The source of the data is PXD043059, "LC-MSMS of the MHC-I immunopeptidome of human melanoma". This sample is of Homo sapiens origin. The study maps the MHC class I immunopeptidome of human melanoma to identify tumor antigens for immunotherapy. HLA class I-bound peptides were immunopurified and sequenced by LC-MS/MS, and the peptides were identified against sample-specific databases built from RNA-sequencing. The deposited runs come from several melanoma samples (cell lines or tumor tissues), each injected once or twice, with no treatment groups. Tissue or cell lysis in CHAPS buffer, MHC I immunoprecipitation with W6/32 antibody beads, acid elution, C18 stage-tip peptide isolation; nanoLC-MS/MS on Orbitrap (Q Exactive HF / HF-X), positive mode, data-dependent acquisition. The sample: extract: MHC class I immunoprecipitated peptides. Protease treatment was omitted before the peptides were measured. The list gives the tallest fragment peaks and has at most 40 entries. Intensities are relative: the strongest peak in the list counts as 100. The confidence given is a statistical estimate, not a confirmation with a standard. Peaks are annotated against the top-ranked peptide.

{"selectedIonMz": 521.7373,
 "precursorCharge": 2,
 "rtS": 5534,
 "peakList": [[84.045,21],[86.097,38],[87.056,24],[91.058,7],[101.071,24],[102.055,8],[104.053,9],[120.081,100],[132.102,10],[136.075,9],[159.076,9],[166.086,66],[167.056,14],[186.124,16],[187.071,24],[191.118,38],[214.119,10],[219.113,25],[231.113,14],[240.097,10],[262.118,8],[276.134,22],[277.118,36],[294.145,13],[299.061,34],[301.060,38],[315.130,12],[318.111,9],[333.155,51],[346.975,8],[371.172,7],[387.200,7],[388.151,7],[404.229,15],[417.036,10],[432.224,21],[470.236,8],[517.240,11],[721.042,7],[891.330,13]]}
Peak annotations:
ion	m/z
y1 +F	166.086
y2 +Q	294.145
b2 +AF	219.113
b3 +N	333.155
b4 +V	432.224
y2-H2O	276.134
y2-NH3	277.118
a2	191.118
a4	404.229
int. GE-CO	159.076
int. NV-CO	186.124
int. GE	187.071
int. NV	214.119
int. FN	262.118
int. GEQ	315.130
int. MGE	318.111
immonium E-H2O	84.045
immonium N	87.056
immonium Q	101.071
immonium E	102.055
immonium M	104.053
immonium F	120.081
Putative IDs:
1. AFNVMGEQF (0.99)
Modifications: none
Precursor mass error: +1.0 ppm
Intensity explained: 69%
Cleavages seen: 5 of 8
Protein: V-type proton ATPase subunit S1 (ATP6AP1, Q15904)
Location: 404-412